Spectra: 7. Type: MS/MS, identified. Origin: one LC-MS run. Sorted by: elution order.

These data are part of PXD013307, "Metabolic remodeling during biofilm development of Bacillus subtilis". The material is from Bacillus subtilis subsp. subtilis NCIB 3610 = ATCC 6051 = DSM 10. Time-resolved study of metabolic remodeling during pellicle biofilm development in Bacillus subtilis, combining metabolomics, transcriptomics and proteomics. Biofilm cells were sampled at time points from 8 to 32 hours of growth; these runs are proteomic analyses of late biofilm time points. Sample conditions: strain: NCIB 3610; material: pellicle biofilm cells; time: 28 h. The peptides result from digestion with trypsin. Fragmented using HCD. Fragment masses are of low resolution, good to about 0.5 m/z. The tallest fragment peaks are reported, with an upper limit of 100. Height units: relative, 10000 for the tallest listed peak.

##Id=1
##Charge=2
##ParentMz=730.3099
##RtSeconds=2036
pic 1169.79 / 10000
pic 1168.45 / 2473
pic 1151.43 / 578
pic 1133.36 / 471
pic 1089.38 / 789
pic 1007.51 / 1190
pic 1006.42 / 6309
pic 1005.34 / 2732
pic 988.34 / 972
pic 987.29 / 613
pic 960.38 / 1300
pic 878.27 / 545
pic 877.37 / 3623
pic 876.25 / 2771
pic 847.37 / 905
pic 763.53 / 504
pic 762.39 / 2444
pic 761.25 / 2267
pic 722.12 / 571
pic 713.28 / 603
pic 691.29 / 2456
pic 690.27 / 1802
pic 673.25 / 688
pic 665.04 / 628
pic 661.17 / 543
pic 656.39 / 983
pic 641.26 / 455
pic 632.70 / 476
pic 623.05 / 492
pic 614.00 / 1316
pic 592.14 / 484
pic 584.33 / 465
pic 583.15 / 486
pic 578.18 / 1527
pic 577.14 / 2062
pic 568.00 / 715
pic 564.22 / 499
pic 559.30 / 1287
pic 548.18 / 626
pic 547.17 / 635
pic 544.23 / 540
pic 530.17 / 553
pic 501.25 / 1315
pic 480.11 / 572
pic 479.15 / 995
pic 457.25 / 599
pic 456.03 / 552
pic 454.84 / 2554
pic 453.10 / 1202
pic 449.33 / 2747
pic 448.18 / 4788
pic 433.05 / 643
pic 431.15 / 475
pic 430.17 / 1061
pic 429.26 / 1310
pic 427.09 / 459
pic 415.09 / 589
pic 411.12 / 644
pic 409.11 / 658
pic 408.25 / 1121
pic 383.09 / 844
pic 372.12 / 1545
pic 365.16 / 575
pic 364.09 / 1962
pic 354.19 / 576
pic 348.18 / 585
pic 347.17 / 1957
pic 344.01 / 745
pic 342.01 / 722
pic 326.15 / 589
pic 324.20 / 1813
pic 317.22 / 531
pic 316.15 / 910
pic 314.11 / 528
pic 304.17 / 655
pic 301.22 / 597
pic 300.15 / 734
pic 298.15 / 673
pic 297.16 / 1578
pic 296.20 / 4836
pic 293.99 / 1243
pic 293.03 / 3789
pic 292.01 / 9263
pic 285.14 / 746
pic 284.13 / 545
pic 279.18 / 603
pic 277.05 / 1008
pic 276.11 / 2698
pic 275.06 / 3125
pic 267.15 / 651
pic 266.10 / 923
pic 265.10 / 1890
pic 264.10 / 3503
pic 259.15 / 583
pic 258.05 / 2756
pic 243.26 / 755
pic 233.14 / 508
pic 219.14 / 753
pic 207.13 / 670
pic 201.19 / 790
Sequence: MC[Carbamidomethyl]YEDALETAEK
Reliability: 0.99
Calculated monoisotopic mass: 1458.6007 Da
Peak annotations: 258.05 y2-H2O; 264.10 a2; 276.11 y2; 292.01 b2; 347.17 y3; 427.09 a3; 448.18 y4; 577.14 y5; 673.25 y6-NH3; 690.27 y6; 761.25 y7; 876.25 y8; 987.29 y9-H2O; 988.34 y9-NH3; 1005.34 y9; 1151.43 y10-NH3; 1168.45 y10

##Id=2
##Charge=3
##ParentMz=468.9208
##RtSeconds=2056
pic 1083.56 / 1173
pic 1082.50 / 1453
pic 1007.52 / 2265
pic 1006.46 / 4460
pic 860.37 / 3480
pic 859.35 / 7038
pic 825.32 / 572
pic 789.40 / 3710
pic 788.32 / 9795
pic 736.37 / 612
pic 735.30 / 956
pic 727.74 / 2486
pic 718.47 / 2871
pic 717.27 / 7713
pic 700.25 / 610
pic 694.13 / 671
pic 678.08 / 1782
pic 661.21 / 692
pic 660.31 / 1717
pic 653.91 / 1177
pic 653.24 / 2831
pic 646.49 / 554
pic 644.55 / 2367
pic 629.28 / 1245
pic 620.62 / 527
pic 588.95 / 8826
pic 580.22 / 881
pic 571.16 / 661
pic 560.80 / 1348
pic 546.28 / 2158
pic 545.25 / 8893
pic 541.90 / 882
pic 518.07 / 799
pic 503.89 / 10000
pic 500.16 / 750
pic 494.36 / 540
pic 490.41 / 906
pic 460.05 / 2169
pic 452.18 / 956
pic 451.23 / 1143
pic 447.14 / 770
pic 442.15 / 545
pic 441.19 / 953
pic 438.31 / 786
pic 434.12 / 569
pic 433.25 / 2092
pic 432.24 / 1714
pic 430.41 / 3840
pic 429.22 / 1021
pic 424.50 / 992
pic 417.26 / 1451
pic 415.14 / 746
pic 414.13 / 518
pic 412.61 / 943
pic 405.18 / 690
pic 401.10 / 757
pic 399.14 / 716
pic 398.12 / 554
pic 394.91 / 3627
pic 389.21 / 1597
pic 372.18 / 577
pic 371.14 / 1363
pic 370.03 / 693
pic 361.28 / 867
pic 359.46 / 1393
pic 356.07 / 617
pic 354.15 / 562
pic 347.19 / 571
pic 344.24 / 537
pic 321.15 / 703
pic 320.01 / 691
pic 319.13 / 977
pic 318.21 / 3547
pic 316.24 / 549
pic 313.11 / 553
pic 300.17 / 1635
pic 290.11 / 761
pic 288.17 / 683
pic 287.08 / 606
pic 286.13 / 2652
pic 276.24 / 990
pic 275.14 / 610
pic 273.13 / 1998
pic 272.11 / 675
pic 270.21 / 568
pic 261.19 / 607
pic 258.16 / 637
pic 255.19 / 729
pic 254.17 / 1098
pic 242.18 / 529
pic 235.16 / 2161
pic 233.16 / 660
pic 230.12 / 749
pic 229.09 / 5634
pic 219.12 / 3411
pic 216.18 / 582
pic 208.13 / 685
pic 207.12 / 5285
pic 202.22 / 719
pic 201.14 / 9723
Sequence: VEGIFAAGDIREK
Reliability: 0.99
Calculated monoisotopic mass: 1403.7409 Da
Peak annotations: 201.14 a2; 229.09 b2; 273.13 y4 2+; 286.13 b3; 300.17 b6-H2O 2+; 359.46 y6 2+; 371.14 a4; 394.91 y7 2+; 399.14 b4; 415.14 y3-NH3; 430.41 y8 2+; 432.24 y3; 503.89 y9 2+; 545.25 y4; 560.80 y10 2+; 588.95 y11 2+; 653.24 y12 2+; 660.31 y5; 661.21 y5 13C; 700.25 y6-NH3; 717.27 y6; 718.47 y6 13C; 788.32 y7; 789.40 y7 13C; 859.35 y8; 1006.46 y9; 1007.52 y9 13C

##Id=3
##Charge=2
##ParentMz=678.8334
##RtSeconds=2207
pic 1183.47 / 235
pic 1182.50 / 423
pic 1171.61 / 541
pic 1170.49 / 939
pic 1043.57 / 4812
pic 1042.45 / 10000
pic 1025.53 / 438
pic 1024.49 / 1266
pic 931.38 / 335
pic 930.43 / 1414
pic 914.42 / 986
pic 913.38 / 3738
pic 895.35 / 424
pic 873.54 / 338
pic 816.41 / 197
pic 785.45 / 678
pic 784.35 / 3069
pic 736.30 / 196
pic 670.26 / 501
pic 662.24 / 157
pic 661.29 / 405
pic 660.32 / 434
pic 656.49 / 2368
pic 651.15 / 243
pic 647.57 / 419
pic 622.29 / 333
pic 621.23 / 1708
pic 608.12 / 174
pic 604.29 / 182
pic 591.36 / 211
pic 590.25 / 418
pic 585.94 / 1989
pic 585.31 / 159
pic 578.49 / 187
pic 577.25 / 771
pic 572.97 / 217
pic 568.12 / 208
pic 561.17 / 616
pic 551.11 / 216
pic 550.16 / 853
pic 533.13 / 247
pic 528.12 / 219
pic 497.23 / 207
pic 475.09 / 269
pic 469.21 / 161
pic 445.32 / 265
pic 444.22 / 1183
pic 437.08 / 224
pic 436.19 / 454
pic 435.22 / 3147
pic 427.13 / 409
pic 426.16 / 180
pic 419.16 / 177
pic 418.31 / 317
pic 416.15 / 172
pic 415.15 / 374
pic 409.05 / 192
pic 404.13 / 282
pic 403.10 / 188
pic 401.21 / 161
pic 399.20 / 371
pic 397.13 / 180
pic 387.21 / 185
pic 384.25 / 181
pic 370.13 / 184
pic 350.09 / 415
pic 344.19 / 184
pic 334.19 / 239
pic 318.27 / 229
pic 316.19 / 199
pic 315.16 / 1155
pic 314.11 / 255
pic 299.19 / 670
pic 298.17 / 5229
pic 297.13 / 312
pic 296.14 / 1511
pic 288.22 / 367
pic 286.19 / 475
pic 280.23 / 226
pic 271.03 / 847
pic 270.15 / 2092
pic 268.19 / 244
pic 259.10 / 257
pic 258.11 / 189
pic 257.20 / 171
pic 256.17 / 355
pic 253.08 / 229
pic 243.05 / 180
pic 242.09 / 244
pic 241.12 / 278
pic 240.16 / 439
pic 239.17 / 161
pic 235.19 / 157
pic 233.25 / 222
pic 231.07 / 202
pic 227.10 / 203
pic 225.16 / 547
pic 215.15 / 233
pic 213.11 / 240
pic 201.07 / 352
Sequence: WKEEYADFIR
Reliability: 0.99
Calculated monoisotopic mass: 1355.6510 Da
Peak annotations: 270.15 y2-H2O; 288.22 y2; 298.17 b2-NH3; 315.16 b2; 427.13 b3-NH3; 435.22 y3; 436.19 y3 13C; 444.22 b3; 445.32 b3 13C; 550.16 y4; 551.11 y4 13C; 585.94 y9 2+; 621.23 y5; 622.29 y5 13C; 736.30 b5; 784.35 y6; 785.45 y6 13C; 895.35 y7-H2O; 913.38 y7; 914.42 y7 13C; 1024.49 y8-H2O; 1025.53 y8-H2O 13C; 1042.45 y8; 1043.57 y8 13C; 1170.49 y9; 1171.61 y9 13C; 1182.50 b9; 1183.47 b9 13C

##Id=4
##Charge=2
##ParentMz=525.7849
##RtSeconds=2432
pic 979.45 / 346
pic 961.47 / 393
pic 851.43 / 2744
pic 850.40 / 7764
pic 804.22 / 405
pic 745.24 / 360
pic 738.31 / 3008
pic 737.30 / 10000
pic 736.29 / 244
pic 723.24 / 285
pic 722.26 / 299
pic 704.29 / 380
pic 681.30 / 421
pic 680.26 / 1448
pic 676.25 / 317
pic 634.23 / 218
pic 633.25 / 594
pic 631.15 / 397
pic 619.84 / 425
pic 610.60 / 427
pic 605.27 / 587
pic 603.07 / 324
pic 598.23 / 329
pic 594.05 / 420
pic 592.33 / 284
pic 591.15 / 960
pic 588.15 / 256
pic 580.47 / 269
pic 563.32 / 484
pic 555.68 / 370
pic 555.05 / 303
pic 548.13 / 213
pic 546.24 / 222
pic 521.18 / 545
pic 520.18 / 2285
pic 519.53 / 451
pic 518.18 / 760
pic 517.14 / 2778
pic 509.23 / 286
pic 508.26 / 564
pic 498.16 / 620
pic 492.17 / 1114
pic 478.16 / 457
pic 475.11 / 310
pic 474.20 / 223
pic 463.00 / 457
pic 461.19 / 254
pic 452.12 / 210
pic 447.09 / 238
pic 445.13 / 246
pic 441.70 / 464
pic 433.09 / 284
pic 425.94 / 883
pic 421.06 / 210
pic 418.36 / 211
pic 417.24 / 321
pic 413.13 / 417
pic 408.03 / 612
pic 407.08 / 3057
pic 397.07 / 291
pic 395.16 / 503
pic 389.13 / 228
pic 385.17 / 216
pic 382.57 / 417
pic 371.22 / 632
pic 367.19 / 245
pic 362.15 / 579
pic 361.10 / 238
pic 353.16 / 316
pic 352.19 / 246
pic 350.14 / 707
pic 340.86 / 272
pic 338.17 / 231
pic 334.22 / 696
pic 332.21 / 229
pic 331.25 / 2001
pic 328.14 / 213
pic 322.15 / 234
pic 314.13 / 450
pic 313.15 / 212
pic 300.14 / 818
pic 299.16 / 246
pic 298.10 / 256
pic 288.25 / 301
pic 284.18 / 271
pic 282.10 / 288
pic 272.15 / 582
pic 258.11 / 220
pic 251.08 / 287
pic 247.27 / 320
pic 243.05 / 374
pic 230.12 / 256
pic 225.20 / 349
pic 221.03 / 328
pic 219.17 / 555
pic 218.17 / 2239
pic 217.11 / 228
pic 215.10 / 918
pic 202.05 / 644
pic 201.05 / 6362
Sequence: AEIGYWIAK
Reliability: 0.99
Calculated monoisotopic mass: 1049.5546 Da
Peak annotations: 201.05 b2; 218.17 y2; 331.25 y3; 353.16 b4-H2O; 371.22 b4; 425.94 y7 2+; 680.26 y5; 681.30 y5 13C; 737.30 y6; 738.31 y6 13C; 850.40 y7; 851.43 y7 13C; 961.47 y8-H2O; 979.45 y8

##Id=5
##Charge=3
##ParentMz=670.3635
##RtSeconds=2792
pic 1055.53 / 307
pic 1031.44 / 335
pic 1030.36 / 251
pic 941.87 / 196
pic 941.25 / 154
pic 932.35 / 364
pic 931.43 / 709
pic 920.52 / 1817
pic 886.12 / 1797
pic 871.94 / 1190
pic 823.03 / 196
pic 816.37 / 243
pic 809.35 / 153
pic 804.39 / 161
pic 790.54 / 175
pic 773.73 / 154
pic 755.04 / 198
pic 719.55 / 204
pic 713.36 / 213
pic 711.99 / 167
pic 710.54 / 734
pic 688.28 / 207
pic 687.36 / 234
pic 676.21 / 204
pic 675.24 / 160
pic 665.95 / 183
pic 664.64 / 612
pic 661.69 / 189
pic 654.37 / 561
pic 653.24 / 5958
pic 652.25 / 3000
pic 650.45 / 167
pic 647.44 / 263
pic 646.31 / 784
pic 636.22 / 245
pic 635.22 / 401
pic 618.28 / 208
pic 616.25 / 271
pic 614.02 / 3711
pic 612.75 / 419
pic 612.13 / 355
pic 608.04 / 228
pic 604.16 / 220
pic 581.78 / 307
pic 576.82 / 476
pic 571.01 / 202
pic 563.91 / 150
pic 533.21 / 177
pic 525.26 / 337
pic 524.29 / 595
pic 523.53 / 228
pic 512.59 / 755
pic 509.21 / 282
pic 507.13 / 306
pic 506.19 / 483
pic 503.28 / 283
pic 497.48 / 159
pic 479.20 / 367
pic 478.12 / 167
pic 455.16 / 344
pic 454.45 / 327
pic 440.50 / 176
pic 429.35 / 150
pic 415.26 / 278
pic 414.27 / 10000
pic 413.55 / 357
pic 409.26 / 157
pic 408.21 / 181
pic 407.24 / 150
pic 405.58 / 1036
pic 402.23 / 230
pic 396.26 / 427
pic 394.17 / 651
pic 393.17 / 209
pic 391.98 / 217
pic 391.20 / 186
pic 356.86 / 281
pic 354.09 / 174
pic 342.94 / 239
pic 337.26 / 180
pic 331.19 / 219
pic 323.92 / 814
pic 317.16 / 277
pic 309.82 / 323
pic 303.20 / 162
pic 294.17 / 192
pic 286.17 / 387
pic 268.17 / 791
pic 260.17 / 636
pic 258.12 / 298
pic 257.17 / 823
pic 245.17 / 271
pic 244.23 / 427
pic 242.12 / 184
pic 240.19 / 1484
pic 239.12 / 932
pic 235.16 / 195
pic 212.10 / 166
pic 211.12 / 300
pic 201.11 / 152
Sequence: AVPPVSQHYVDEALTAAIK
Reliability: 0.99
Calculated monoisotopic mass: 2008.0629 Da
Peak annotations: 240.19 a3; 260.17 y2; 268.17 b3; 331.19 y3; 402.23 y4; 503.28 y5; 614.02 y17 3+; 616.25 y6; 653.24 b12-H2O 2+ or b12-NH3 2+; 687.36 y7; 871.94 y16 2+; 931.43 y9; 932.35 y9 13C

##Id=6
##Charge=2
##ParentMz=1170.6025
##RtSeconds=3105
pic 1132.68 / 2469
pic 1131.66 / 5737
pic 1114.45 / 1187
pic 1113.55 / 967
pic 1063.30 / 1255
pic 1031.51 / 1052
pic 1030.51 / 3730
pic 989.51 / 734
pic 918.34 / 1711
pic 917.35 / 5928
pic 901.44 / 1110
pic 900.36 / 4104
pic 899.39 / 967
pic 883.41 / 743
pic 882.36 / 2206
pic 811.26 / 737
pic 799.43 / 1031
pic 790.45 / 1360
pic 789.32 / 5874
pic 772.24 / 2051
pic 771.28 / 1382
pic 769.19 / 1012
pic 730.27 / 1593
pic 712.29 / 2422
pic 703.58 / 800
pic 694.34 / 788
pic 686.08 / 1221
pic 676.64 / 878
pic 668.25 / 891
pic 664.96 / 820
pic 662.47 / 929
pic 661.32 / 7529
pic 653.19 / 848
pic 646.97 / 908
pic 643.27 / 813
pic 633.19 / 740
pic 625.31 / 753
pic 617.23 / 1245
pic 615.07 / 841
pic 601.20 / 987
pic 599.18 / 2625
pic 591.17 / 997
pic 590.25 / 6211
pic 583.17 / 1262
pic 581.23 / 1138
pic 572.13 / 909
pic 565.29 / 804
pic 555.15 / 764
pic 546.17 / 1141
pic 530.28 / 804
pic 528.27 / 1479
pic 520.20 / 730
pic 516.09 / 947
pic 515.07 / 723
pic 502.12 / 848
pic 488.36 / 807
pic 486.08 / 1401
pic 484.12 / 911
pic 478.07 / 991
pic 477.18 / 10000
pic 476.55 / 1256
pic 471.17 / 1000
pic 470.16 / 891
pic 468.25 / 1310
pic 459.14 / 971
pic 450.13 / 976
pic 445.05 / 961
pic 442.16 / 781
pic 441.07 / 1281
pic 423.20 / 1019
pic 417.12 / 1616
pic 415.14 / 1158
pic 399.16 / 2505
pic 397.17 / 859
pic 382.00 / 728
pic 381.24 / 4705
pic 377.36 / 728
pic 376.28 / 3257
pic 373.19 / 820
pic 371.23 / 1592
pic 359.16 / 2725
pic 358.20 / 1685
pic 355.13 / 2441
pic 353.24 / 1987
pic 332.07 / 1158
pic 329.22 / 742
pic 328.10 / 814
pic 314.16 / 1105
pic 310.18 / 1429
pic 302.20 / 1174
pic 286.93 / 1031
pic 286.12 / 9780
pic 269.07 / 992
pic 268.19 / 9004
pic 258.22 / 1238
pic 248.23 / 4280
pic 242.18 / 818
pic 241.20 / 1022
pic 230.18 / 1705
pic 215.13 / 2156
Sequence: ALTISDESTYQTLQQALTQTK
Reliability: 0.99
Calculated monoisotopic mass: 2339.1856 Da
Peak annotations: 248.23 y2; 286.12 b3; 359.16 y3-NH3; 371.23 a4; 376.28 y3; 377.36 y3 13C; 381.24 b4-H2O; 399.16 b4; 459.14 y4-H2O; 468.25 b5-H2O; 477.18 y4; 478.07 y4 13C; 486.08 b5; 583.17 b6-H2O; 590.25 y5; 591.17 y5 13C; 601.20 b6; 643.27 y6-H2O; 661.32 y6; 662.47 y6 13C; 712.29 b7-H2O; 730.27 b7; 789.32 y7; 790.45 y7 13C; 899.39 y8-H2O; 900.36 b9-H2O; 901.44 b9-H2O 13C; 917.35 y8; 918.34 b9; 1030.51 y9; 1031.51 y9 13C; 1113.55 y10-H2O; 1131.66 y10; 1132.68 y10 13C

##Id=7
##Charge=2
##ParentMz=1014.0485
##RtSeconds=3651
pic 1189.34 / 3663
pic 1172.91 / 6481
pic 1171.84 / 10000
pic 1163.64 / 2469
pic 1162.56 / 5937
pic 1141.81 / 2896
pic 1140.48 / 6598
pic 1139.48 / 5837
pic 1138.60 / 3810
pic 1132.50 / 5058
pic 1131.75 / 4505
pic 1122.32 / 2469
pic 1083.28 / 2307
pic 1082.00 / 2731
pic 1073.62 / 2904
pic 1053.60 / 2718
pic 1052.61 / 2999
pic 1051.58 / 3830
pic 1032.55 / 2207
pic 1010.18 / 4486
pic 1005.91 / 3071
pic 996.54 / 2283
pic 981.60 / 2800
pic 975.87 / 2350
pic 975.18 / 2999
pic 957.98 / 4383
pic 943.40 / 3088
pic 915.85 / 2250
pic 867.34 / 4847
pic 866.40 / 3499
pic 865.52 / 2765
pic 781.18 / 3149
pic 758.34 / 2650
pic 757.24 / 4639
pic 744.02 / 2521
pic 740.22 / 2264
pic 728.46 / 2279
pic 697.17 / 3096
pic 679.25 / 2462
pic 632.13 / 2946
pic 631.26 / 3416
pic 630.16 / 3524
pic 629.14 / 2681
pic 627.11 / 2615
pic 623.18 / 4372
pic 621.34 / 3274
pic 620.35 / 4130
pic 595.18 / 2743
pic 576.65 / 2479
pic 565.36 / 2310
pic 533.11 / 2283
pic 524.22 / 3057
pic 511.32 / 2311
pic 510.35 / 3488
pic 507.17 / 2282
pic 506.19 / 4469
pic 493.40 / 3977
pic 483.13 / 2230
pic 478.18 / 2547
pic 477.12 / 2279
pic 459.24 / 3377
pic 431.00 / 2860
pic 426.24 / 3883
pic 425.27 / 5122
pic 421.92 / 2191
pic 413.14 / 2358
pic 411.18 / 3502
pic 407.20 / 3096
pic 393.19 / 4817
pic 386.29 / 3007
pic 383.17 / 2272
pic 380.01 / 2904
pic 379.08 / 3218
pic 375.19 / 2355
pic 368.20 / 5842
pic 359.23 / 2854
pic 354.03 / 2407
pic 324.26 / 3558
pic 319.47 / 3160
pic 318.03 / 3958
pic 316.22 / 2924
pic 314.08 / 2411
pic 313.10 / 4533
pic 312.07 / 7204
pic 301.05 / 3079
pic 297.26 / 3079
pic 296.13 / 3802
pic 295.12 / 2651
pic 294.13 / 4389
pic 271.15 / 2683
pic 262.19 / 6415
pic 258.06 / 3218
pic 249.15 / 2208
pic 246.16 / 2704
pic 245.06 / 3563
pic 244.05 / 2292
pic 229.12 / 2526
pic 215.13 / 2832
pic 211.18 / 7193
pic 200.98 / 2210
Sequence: LPITVVNEFAWHNLFAR
Reliability: 0.99
Calculated monoisotopic mass: 2026.0789 Da
Peak annotations: 211.18 b2; 229.12 y2-NH3; 296.13 a3; 324.26 b3; 375.19 y3-H2O; 393.19 y3; 407.20 b4-H2O; 425.27 b4; 506.19 y4; 524.22 b5; 620.35 y5; 757.24 y6; 758.34 y6 13C; 866.40 b8; 943.40 y7; 996.54 b9-NH3